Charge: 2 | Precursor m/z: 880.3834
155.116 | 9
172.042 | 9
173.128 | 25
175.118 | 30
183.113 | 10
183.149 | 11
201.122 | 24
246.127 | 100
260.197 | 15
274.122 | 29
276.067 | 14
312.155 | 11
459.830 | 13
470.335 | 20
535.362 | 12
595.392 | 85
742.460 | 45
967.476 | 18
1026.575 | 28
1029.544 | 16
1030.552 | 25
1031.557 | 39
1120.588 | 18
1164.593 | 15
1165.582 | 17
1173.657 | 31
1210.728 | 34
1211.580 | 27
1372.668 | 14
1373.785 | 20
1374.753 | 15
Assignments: 260.197 = y2 | 967.476 = y7 | 1211.580 = y9 | 274.122 = b2 | 246.127 = a2
Call: C[+57.0215]IC[+57.0215]DPFWMENFIK (0.90)
Chemical formula: C80H114N18O21S3; Matched intensity: 24%; Backbone bonds with an ion: 4 of 12; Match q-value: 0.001; Protein match: Dyslexia-associated protein KIAA0319-like protein (KIAA0319L, Q8IZA0); Order taken from the database: C1-I2, C3-D4, P5-F6, W7-F11, I12-K13

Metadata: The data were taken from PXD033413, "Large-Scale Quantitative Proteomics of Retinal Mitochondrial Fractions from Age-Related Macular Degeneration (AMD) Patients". Organism(s): Homo sapiens. Sample details: material: retinal pigment epithelium, organelle-enriched fraction; clinical group: no AMD (Minnesota Grading System stage 1). The proteins underwent trypsin digestion. The experiment used Orbitrap Fusion Lumos as its mass spectrometer.